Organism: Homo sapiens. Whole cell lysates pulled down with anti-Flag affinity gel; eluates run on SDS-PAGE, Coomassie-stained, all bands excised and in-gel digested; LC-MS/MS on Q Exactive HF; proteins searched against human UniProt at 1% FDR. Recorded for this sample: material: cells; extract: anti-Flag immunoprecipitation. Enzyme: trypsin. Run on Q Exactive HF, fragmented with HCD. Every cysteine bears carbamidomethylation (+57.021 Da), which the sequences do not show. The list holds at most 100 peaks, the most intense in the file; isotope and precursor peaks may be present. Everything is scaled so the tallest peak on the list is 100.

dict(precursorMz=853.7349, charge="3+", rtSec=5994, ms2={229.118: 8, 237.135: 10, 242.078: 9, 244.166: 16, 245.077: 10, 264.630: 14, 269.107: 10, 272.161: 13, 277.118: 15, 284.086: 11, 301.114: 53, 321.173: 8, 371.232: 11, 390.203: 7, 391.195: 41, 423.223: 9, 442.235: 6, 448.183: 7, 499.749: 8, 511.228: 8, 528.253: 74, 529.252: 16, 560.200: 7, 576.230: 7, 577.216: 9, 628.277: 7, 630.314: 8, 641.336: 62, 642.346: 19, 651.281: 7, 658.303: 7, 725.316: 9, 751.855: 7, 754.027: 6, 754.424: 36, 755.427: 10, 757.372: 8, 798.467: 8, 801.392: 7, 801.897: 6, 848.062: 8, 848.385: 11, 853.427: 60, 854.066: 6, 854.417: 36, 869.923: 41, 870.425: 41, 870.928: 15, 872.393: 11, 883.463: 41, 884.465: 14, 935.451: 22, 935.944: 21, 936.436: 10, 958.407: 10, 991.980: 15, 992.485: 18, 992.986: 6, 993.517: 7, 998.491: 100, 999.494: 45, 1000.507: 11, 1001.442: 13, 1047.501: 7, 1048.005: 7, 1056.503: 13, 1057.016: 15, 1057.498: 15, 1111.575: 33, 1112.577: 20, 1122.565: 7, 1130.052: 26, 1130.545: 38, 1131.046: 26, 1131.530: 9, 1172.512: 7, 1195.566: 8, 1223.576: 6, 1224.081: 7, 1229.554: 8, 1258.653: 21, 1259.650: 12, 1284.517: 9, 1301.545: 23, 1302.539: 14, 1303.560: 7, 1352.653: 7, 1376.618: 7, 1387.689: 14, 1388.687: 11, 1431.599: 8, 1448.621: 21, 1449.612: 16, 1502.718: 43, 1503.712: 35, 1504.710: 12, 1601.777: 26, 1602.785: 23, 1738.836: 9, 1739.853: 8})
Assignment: NGEFELMHVDEFIDELLHSER
How sure: 0.99
Monoisotopic mass: 2558.1748 Da
Precursor mass error: +3.2 ppm
Backbone bonds with an ion: 16 of 20
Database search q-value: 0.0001
Measured neutral mass: 2558.183 Da
Residues the ladder does not order: N1-E3, S19-R21
Peak assignments:
m/z 391.195: y3
m/z 528.253: y4
m/z 264.630: y4^2
m/z 641.336: y5
m/z 321.173: y5^2
m/z 754.424: y6
m/z 883.463: y7
m/z 442.235: y7^2
m/z 998.491: y8
m/z 499.749: y8^2
m/z 1111.575: y9
m/z 1258.653: y10
m/z 1387.689: y11
m/z 1502.718: y12
m/z 751.855: y12^2
m/z 1601.777: y13
m/z 801.392: y13^2
m/z 1738.836: y14
m/z 869.923: y14^2
m/z 935.451: y15^2
m/z 991.980: y16^2
m/z 1056.503: y17^2
m/z 1130.052: y18^2
m/z 301.114: b3
m/z 448.183: b4
m/z 577.216: b5
m/z 958.407: b8
m/z 1172.512: b10
m/z 1301.545: b11
m/z 651.281: b11^2
m/z 1448.621: b12
m/z 511.228: y4-NH3
m/z 1047.501: y17-H2O^2
m/z 284.086: b3-NH3
m/z 560.200: b5-NH3
m/z 1284.517: b11-NH3
m/z 1431.599: b12-NH3
m/z 848.062: precursor-NH3^3
m/z 229.118: internal ID
m/z 237.135: internal HV
m/z 245.077: internal DE
m/z 269.107: internal MH
m/z 277.118: internal EF
m/z 390.203: internal FEL
m/z 529.252: y4 iso1
m/z 755.427: y6 iso1
m/z 801.897: y13^2 iso1
m/z 870.425: y14^2 iso1
m/z 870.928: y14^2 iso2
m/z 884.465: y7 iso1
m/z 935.944: y15^2 iso1
m/z 992.485: y16^2 iso1
m/z 992.986: y16^2 iso2
m/z 999.494: y8 iso1
m/z 1048.005: y17-H2O^2 iso1
m/z 1112.577: y9 iso1
m/z 1130.545: y18^2 iso1
m/z 1131.046: y18^2 iso2
m/z 1259.650: y10 iso1
m/z 1302.539: b11 iso1
m/z 1388.687: y11 iso1
m/z 1503.712: y12 iso1
m/z 1504.710: y12 iso2
m/z 1602.785: y13 iso1
m/z 1739.853: y14 iso1